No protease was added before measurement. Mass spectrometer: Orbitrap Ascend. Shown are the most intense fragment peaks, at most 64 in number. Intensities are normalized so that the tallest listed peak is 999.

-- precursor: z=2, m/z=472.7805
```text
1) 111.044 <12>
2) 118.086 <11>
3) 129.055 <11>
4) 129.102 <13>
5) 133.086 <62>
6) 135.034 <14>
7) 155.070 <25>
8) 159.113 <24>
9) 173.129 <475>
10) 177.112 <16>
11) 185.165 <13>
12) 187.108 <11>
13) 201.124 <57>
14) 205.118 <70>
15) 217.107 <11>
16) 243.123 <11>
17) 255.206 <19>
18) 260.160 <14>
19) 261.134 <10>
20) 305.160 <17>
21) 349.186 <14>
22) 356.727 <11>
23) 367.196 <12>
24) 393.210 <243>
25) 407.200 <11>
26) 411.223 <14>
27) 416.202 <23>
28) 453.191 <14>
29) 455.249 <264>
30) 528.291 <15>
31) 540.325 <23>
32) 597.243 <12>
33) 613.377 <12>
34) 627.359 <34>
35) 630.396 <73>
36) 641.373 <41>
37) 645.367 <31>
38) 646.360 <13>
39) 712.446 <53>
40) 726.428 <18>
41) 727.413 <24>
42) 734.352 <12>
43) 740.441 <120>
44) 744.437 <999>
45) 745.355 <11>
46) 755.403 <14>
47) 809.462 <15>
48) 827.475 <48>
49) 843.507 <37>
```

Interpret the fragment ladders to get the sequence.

The precursor appears at m/z 472.7805 with charge 2+; its neutral mass is 943.546 Da.

y series read C-terminus first; origin at water plus a proton (19.018):
y1 118.086: +99.068 = V
y2 205.118: +87.032 = S
y? 630.396: +425.278 = residues not identified by this step
y? 744.437: +114.041 = N
y? 843.507: +99.070 = V
Step from the last y ion to MH+: 101.05 = T

Reading the b ions from the N-terminus, with a proton (1.007) as the start:
b2 201.124: +200.117 = possibly L/I + S, or T + V
b? 528.291: +327.167 = residues not identified by this step
b? 641.373: +113.082 = L/I
b? 740.441: +99.068 = V
b? 827.475: +87.034 = S
Final b -> MH+ less water: 99.07 = V

b 528.291 plus y 630.396 differs from the neutral mass plus two protons by 213.13 = possibly G + R, or N + V

That gives TVN(213.13 Da)LVSV; these steps do not settle the rest. I and L are not distinguished.

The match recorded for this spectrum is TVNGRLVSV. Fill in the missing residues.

GR weighs 213.123, for the gap of 213.13.
The peptide's calculated mass is 943.545 Da.

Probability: 99%
Annotated peaks:
118.086 y1
173.129 a2
187.108 y2-H2O
201.124 b2
205.118 y2
528.291 b5
613.377 a6
630.396 y6
641.373 b6
712.446 a7
726.428 y7-H2O
727.413 y7-NH3
740.441 b7
744.437 y7
809.462 b8-H2O
827.475 b8
843.507 y8